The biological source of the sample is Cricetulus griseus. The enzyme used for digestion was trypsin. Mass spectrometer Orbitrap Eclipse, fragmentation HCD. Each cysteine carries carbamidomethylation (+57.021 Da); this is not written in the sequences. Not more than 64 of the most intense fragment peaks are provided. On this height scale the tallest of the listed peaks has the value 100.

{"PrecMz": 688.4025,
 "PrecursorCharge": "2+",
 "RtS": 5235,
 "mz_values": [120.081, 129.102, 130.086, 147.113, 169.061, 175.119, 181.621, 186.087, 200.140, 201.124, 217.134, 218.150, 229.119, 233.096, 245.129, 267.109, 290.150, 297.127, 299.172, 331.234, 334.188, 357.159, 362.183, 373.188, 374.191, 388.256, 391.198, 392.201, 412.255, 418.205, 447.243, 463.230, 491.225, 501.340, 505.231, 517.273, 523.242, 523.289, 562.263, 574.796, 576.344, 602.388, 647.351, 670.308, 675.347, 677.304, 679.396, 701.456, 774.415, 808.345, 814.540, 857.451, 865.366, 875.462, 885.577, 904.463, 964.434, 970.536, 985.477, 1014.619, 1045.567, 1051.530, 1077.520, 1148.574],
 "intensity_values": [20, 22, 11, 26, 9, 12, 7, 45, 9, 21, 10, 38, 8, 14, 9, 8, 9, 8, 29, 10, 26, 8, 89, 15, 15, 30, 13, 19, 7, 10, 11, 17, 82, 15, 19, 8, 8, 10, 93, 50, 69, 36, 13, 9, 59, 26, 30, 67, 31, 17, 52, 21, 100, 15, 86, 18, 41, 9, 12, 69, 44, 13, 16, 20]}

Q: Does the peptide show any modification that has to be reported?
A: No reportable modification.

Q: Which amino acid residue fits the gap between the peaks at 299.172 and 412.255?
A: A gap of 113.083 fits leucine or isoleucine (L/I), residue mass 113.084.

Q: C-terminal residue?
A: K (lysine).

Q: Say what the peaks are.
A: 147.113 = y(1), 218.150 = y(2), 331.234 = y(3), 388.256 = y(4), 186.087 = b(2), 299.172 = b(3), 412.255 = b(4), 1045.567 = b(10), 523.289 = b(10)^2, 129.102 = y(1)-18, 130.086 = y(1)-17, 200.140 = y(2)-18, 201.124 = y(2)-17, 169.061 = b(2)-17, 970.536 = b(9)-18, 679.396 = precursor-18^2

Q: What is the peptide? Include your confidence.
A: ANLIKLGDYGLAK [0.99]
Likely also present: GQLIAGMDQALVGMCVNER (3+, m/z 688.00): 175.119 = y(1), 418.205 = y(3), 517.273 = y(4), 677.304 = y(5), 808.345 = y(6), 865.366 = y(7), 964.434 = y(8), 985.477 = b(10), 1077.520 = y(9)